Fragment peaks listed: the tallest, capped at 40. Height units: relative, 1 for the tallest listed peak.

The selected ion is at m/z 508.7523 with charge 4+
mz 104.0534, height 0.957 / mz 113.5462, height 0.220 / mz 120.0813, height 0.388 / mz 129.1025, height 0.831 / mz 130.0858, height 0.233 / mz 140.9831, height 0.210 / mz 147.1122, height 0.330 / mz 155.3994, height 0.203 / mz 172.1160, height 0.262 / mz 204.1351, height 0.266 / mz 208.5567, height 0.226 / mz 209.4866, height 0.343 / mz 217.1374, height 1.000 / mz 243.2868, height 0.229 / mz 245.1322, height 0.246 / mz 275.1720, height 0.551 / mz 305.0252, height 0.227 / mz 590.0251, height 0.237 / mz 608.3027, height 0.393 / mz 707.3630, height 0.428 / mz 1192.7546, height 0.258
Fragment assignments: 147.1122 = y1 +K; 204.1351 = y2 +G; 275.1720 = y3 +A; 608.3027 = y6 +AFD; 707.3630 = y7 +V; 245.1322 = b2 +ML; 129.1025 = y1-H2O; 130.0858 = y1-NH3; 217.1374 = a2; 104.0534 = immonium M; 120.0813 = immonium F
Proposed peptide: MLEDEKPTHMLVAFDAGK
Confidence: 0.90
Calculated mass: 2030.9805 Da | Precursor mass error: -0.2 ppm | Bonds covered: 6 of 17 | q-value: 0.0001 | Source protein: DNA polymerase I (polA, O34996) | Protein positions: 47-64 | Species: Bacillus subtilis | Measured neutral mass: 2030.980 Da

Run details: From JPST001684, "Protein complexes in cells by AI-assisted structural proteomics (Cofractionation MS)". Sampled organism(s): Bacillus subtilis subsp. subtilis str. 168. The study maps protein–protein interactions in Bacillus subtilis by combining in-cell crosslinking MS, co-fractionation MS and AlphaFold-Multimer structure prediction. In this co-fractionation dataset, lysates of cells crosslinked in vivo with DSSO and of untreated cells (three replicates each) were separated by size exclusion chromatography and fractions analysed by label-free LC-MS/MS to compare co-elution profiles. Sample conditions: strain: 168. Digestion enzyme: trypsin. Instrument = Q Exactive.